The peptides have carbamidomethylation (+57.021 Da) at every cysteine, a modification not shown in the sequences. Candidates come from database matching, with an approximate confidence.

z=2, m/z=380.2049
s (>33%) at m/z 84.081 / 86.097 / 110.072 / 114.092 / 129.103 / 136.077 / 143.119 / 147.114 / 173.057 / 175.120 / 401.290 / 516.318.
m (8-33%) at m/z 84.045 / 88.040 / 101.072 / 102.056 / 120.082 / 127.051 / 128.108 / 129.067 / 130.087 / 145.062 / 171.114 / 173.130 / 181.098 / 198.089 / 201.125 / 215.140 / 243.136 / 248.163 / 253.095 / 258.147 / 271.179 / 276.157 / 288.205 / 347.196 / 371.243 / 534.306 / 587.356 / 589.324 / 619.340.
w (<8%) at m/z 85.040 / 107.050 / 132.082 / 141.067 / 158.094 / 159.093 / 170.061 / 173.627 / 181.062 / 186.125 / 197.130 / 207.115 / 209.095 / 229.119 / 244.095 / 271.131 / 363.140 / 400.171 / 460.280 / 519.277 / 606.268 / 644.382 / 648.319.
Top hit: DGADIIR
Assignment confidence: 99%
Modified residues: none
Theoretical neutral mass: 758.3923 Da
Precursor error: +3.9 ppm
Matched intensity: 35%
Protein: Ornithine aminotransferase (101738901, A0A8R2ASW3)
Residues: 393-399
Ion assignments: {"86.097": "Imm-L/I", "516.318": "y4", "173.057": "b2", "175.120": "y1", "401.290": "y3", "288.205": "y2", "88.040": "a1", "145.062": "a2", "587.356": "y5", "271.179": "y2-17", "244.095": "b3", "644.382": "y6", "158.094": "y1-17"}

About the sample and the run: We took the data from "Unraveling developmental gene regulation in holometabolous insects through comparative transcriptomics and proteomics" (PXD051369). The sample was obtained from Bombyx mori. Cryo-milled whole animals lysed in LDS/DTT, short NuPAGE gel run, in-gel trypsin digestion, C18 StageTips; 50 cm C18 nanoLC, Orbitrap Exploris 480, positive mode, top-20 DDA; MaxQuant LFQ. The sample: material: whole animal; time: egg, freshly laid (white); stage: egg. For digestion, trypsin was used. Acquired on Orbitrap Exploris 480 with HCD.